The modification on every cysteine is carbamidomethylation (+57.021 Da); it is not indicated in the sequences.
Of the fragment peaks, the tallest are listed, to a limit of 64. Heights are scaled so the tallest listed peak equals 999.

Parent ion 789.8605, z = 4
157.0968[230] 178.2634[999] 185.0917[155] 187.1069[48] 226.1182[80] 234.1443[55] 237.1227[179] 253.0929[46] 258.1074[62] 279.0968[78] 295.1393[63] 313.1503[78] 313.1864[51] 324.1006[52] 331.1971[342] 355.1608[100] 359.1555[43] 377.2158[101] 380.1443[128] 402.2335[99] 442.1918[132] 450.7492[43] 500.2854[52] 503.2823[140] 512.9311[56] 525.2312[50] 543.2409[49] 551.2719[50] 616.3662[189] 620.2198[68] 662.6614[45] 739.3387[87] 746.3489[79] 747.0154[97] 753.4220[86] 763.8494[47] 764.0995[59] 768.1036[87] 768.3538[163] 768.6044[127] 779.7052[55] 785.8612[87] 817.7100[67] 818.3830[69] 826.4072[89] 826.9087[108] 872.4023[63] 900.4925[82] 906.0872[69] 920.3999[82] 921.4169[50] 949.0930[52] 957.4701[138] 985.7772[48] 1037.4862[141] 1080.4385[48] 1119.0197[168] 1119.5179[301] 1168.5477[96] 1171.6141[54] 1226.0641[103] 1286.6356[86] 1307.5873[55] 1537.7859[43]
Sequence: SPQETYDVYCYVDHLDGDVFHLTAPSK
Match probability: 0.99
Other possibilities: none
Modifications: only the fixed ones | Chemical formula: C141H202N34O47S | Precursor mass error: -1.7 ppm | From protein: Versican core protein (VCAN, A0A2I3M813) | Neutral mass: 3155.413 Da
Ions assigned: 234.1443 [y2]; 331.1971 [y3]; 402.2335 [y4]; 503.2823 [y5]; 616.3662 [y6]; 753.4220 [y7]; 377.2158 [y7++]; 900.4925 [y8]; 450.7492 [y8++]; 500.2854 [y9++]; 1171.6141 [y11]; 1286.6356 [y12]; 512.9311 [y14+++]; 826.4072 [y15++]; 551.2719 [y15+++]; 957.4701 [y17++]; 1037.4862 [y18++]; 1119.0197 [y19++]; 746.3489 [y19+++]; 1168.5477 [y20++]; 1226.0641 [y21++]; 817.7100 [y21+++]; 1307.5873 [y22++]; 768.1036 [y26++++]; 185.0917 [b2]; 313.1503 [b3]; 442.1918 [b4]; 543.2409 [b5]; 920.3999 [b8]; 313.1864 [y3-H2O]; 295.1393 [b3-H2O]; 525.2312 [b5-H2O]; 157.0968 [a2]; 226.1182 [PQ internal]; 253.0929 [DH internal]; 258.1074 [QE internal]; 279.0968 [YD internal]; 324.1006 [YC internal]; 355.1608 [PQE internal]; 359.1555 [QET internal]; 380.1443 [TYD internal]; 768.3538 [y26++++ M+1]; 768.6044 [y26++++ M+2]; 826.9087 [y15++ M+1]; 1119.5179 [y19++ M+1]

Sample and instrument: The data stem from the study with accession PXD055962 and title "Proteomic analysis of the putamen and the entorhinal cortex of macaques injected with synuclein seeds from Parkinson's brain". Recorded for this sample: organism: Papio (baboon). The digestion used trypsin. Spectra were recorded on Orbitrap Fusion Lumos using HCD fragmentation.